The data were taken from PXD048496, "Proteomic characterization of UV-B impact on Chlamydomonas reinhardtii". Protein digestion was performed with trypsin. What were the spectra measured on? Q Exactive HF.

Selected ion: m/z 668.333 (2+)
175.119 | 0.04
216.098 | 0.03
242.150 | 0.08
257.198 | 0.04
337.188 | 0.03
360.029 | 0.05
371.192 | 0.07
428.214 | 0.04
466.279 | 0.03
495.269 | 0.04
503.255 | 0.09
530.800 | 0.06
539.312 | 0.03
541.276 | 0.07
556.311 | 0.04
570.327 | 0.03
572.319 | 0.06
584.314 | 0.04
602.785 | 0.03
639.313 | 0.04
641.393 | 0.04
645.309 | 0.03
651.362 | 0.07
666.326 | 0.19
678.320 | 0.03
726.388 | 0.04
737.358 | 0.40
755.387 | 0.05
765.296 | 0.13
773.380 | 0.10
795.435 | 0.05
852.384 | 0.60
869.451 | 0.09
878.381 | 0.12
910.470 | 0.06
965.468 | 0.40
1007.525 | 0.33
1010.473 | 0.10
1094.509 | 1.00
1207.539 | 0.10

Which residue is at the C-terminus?
Arginine (R)

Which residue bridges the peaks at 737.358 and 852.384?
gap=115.026; residue=aspartate (D); residue mass=115.027

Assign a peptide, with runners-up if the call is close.
LQEIDAYGAEAR
Chance of being right: 0.99
Close rivals: none in contention

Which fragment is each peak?
y1 (175.119), b2 (242.150), b3 (371.192), y5 (503.255), y11-H2O++ (602.785), y6 (666.326), y7 (737.358), y8 (852.384), y9 (965.468), y10 (1094.509)

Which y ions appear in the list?
y1, y5, y6, y7, y8, y9 and y10.

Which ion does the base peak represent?
The ion observed at m/z 1094.509 is y10. It represents the last 10 residues (EIDAYGAEAR), charge 1+.

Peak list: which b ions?
b2 and b3.